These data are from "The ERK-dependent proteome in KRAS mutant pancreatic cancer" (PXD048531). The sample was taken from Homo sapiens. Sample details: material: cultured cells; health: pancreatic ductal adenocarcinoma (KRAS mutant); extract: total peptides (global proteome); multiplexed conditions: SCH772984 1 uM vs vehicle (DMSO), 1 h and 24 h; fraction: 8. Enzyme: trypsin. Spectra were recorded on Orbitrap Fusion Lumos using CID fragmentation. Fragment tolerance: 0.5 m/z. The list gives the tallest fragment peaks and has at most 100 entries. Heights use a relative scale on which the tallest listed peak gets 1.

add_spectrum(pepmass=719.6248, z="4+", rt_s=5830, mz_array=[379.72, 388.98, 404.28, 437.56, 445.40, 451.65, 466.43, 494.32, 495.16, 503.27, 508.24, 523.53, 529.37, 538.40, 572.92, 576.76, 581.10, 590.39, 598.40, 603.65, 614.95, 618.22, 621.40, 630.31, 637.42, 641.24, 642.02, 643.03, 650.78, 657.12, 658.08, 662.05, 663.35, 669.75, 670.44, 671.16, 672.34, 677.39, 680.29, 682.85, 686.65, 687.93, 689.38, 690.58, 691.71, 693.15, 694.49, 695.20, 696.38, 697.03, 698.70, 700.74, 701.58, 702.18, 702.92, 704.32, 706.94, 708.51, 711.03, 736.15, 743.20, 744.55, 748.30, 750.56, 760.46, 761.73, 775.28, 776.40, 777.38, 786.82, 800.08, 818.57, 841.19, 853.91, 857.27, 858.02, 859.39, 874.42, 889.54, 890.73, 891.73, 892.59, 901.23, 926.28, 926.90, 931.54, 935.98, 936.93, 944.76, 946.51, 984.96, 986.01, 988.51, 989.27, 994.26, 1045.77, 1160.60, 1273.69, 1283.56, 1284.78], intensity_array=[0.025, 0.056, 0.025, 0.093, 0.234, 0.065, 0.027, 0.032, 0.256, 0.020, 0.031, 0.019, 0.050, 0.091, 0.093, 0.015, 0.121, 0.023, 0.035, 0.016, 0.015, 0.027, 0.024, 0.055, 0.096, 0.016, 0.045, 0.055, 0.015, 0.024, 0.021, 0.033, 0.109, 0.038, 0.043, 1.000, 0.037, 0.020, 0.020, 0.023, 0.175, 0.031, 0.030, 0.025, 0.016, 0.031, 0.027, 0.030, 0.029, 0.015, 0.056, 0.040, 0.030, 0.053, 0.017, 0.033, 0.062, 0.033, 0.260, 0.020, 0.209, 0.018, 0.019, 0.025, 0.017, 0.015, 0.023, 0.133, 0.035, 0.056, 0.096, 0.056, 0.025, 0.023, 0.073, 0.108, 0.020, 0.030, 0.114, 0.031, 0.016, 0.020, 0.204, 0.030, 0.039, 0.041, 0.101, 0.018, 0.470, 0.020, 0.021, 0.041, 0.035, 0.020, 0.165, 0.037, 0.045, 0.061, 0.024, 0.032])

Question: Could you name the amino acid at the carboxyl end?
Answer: That is arginine (R).

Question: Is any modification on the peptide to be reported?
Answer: Yes. Modification entry: a TMTpro tag on the N-terminus.

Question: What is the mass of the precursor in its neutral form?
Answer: Using (m/z − 1.00728) × 4, the mass is 2874.470 Da.

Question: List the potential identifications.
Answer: [TMTpro]-VVSWLVSSDNPQPEMAPPVHEPR (confident)

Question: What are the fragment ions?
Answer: b1+ = 404.28, b5++ = 445.40, y4+ = 538.40, b3+ = 590.39, y5+ = 637.42, y18+++ = 663.35, y12++ = 694.49, y13++ = 743.20, b4+ = 776.40, b4+ isotope = 777.38, y14++ or b12-H2O++ = 800.08, b5+ = 889.54, b5+ isotope = 890.73, y16++ = 901.23, y17++ = 944.76, b6+ = 988.51, y18++ = 994.26